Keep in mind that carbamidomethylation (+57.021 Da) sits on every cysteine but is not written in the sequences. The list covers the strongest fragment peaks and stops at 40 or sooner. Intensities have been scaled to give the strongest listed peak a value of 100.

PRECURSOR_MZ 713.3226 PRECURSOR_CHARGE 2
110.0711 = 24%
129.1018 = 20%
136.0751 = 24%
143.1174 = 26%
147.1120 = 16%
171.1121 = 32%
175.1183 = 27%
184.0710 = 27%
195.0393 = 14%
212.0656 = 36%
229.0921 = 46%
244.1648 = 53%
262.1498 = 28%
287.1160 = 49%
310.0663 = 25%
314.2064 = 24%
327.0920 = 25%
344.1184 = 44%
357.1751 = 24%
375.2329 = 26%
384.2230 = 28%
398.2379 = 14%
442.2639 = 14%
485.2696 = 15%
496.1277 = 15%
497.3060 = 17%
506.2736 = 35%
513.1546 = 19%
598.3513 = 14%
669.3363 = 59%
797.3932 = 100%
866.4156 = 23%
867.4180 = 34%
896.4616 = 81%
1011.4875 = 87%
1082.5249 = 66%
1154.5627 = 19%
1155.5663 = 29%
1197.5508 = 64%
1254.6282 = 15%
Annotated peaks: imm Y at 136.0751 | y1 at 175.1183 | b2-NH3 at 212.0656 | b2 at 229.0921 | y2 at 262.1498 | b3-NH3 at 327.0920 | b3 at 344.1184 | y3 at 375.2329 | y4 at 506.2736 | b5-NH3 at 513.1546 | y5 at 669.3363 | y6 at 797.3932 | y7 at 896.4616 | y8 at 1011.4875 | y9 at 1082.5249 | y10 at 1197.5508
Peptide call: NNDADVQYMLSR, probability 0.99
Mods: none; Chemical formula: C58H92N18O22S; Explained intensity: 57%; Bonds covered: 10 of 11; From protein: Carboxypeptidase B-like (LOC116306475, A0A6P8IYZ4); Location: 195-206; Measured neutral mass: 1424.631 Da; Order taken from the database: none

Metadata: Biological source: Actinia fragacea. Proteolysis was carried out with trypsin. Tandem mass spectra were obtained on Q Exactive HF by means of HCD fragmentation.